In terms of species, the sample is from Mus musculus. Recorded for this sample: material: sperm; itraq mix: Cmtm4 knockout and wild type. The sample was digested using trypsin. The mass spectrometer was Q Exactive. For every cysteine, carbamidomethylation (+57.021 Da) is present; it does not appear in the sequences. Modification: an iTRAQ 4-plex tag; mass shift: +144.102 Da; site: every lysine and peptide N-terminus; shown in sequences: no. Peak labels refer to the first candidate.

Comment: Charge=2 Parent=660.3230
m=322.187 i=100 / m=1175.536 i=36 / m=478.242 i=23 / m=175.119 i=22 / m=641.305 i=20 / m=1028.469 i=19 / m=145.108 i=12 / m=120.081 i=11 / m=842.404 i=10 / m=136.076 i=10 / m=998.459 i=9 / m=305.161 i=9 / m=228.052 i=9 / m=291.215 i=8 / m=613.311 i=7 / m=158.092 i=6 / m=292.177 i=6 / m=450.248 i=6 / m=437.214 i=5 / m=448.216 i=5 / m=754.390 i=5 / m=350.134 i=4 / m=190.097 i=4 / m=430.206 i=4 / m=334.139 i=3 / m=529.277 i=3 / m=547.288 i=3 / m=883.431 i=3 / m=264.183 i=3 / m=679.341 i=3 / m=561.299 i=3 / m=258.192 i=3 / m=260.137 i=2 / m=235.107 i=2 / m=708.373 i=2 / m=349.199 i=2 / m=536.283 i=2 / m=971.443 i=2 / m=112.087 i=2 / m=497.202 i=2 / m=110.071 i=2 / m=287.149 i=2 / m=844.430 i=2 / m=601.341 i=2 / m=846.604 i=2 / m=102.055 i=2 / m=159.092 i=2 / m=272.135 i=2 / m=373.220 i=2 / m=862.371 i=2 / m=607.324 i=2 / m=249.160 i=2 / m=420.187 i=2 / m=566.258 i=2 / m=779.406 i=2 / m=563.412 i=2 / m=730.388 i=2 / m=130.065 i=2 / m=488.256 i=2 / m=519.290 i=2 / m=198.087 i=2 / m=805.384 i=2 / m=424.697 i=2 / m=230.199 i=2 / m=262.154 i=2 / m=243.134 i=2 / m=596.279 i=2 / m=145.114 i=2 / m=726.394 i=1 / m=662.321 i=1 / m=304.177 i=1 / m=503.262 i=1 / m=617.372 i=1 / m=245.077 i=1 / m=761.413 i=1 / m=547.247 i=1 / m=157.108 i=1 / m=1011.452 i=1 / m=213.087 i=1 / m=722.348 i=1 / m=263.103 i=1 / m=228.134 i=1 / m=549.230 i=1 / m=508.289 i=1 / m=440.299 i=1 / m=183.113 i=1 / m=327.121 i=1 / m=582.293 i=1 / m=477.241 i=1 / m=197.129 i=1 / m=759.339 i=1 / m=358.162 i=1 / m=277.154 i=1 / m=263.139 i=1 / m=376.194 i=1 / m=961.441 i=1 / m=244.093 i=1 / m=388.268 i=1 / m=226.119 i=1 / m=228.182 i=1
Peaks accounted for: 175.119 is y_1 | 322.187 is y_2 | 437.214 is y_3 | 566.258 is y_4 | 679.341 is y_5 | 842.404 is y_6 | 971.443 is y_7 | 1028.469 is y_8 | 292.177 is b_1 | 349.199 is b_2 | 478.242 is b_3 | 641.305 is b_4 | 754.390 is b_5 | 883.431 is b_6 | 998.459 is b_7 | 157.108 is y_1-H2O | 158.092 is y_1-NH3 | 304.177 is y_2-H2O | 305.161 is y_2-NH3 | 420.187 is y_3-NH3 | 549.230 is y_4-NH3 | 662.321 is y_5-NH3 | 264.183 is a_1 | 450.248 is a_3 | 613.311 is a_4 | 726.394 is a_5 | 235.107 is internal DF-CO | 243.134 is internal IE | 245.077 is internal ED | 249.160 is internal YI-CO | 263.103 is internal DF | 277.154 is internal YI | 350.134 is internal GEY | 358.162 is internal IED | 102.055 is immonium E | 112.087 is immonium R-NH3 | 120.081 is immonium F | 136.076 is immonium Y | 145.108 is intact tag
Potential peptides: {"FGEYIEDFR": "99%"}
Mods: only the fixed ones
Calculated monoisotopic mass: 1318.6316 Da
Backbone bonds with an ion: 8 of 8
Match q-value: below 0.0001
Source protein: GRAM domain-containing protein 4 (Gramd4, Q8CB44)
Position in protein: 229-237
Precursor neutral mass: 1318.631 Da
Residues whose order the peaks leave open: none